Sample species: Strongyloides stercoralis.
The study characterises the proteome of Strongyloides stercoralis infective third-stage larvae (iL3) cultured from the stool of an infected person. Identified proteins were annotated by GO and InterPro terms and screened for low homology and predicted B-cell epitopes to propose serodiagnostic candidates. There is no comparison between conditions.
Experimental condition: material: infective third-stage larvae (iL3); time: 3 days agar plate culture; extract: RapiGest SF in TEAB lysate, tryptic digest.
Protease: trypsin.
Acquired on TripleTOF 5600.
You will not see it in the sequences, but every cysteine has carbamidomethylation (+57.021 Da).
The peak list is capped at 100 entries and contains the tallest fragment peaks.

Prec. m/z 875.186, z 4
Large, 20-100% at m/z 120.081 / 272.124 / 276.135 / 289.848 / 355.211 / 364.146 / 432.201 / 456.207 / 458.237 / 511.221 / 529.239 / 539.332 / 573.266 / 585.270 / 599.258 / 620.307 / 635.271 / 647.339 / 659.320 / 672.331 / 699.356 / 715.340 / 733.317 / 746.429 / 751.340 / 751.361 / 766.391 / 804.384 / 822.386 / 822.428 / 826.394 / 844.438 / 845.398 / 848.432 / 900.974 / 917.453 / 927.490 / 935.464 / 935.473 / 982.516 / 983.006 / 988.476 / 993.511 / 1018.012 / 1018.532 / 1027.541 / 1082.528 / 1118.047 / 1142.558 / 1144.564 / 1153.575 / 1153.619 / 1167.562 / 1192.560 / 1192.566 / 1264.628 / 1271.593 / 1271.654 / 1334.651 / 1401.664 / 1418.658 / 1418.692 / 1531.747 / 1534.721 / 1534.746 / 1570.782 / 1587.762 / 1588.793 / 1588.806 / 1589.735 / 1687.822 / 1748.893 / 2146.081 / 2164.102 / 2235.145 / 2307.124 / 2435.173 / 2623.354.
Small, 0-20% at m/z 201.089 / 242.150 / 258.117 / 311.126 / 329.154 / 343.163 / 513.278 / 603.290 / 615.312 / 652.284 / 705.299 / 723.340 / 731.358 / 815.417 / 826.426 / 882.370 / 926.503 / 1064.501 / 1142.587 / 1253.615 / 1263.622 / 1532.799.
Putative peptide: FQSSAVMALQEAAEAYLVGLFEDTNLCAIHAK, high
PTMs: only the fixed ones
Matched intensity: 52%
Bonds covered: 23 of 31
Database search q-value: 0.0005
Residues the ladder does not order: F1-Q2, S3-V6, N25-L26, A28-I29, H30-K32
What each peak is:
  355.211 y3
  539.332 y5
  699.356 y6
  926.503 y8
  1027.541 y9
  1142.558 y10
  1271.593 y11
  1418.658 y12
  1531.747 y13
  766.391 y13++
  1588.793 y14
  1687.822 y15
  844.438 y15++
  900.974 y16++
  982.516 y17++
  1018.012 y18++
  2164.102 y19
  1082.528 y19++
  2235.145 y20
  1118.047 y20++
  1153.575 y21++
  2435.173 y22
  276.135 b2
  620.307 b6
  751.340 b7
  822.386 b8
  935.464 b9
  1192.566 b11
  1263.622 b12
  1334.651 b13
  1534.721 b15
  1253.615 y11-H2O
  1401.664 y12-NH3
  1570.782 y14-H2O
  2146.081 y19-H2O
  1144.564 y21-H2O++
  804.384 b8-H2O
  917.453 b9-H2O
  201.089 int(EA)
  242.150 int(LQ)
  272.124 int(EAA)
  343.163 int(AAEA)
  120.081 imm F
  1264.628 b12 13C